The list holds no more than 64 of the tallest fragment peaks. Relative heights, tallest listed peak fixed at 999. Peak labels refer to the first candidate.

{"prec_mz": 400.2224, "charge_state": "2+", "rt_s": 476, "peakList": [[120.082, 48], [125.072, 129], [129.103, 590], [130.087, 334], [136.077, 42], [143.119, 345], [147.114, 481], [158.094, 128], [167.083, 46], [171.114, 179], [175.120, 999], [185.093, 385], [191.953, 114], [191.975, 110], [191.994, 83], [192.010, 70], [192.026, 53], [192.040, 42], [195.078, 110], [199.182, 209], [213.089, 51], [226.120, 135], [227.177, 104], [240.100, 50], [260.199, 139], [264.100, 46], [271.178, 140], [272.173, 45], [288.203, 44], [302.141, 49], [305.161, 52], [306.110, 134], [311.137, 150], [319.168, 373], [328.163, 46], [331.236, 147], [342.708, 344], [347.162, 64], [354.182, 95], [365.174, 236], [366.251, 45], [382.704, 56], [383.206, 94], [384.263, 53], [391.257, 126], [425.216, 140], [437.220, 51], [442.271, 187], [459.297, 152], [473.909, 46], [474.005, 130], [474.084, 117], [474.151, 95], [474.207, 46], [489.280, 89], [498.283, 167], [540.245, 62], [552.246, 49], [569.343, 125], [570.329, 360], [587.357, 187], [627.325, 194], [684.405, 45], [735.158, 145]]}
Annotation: 147.114 y1 +K; 260.199 y2 +L; 331.236 y3 +A; 459.297 y4 +Q; 587.357 y5 +Q; 684.405 y6 +P; 342.708 y6 2+; 213.089 b2 +DP; 540.245 b5 +QQA; 129.103 y1-H2O; 130.087 y1-NH3; 442.271 y4-NH3; 570.329 y5-NH3; 195.078 b2-H2O; 185.093 a2; 328.163 internal-QQA; 354.182 internal-PQQ; 425.216 internal-PQQA
Interpretation: DPQQALK (0.99)
Precursor mass error: +8.3 ppm | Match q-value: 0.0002 | From protein: DNA excision repair protein ERCC-1 (ERCC1, P07992) | Residues the ladder does not order: none

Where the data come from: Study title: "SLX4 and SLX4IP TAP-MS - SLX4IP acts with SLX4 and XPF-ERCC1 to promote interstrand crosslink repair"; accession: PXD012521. Biological source: Homo sapiens. Conditions of this sample: strain: HEK293T; material: cells; treatment: untreated; extract: tandem affinity purification (streptavidin and S-protein beads). The proteins underwent trypsin digestion. How were the spectra acquired? On Q Exactive, using HCD.